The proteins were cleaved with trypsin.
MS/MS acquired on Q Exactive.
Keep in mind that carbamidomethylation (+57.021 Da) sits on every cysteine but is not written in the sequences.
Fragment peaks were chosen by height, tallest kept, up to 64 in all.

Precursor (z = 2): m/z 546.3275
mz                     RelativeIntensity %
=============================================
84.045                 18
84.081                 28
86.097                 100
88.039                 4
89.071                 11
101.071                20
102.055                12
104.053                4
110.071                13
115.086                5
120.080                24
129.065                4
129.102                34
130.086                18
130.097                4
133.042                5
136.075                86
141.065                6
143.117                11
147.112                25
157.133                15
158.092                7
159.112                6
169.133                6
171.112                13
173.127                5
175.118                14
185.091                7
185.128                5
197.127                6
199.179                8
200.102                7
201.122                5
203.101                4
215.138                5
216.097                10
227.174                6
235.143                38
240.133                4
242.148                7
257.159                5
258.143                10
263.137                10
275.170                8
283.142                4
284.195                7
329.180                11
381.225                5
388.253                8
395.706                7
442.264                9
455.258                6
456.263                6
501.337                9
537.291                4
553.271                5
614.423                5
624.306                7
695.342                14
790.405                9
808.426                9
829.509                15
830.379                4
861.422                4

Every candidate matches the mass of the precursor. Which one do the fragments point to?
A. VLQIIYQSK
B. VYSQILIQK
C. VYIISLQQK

B. b and y ions matched to peaks: 2 for A, 7 for B and 4 for C.

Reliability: 99%
Matched peaks: imm Q-NH3 at 84.045, imm K-NH3 at 84.081, imm L/I at 86.097, imm Q at 101.071, y1-H2O+ at 129.102, y1-NH3+ at 130.086, imm Y at 136.075, y1+ at 147.112, internal IL-CO at 199.179, internal SQ at 216.097, internal IL at 227.174, a2+ at 235.143, internal QI at 242.148, y2-H2O+ at 257.159, y2-NH3+ at 258.143, b2+ at 263.137, y2+ at 275.170, internal SQI at 329.180, y3+ at 388.253, internal SQIL at 442.264, y4+ at 501.337, y5+ at 614.423, y7+ at 829.509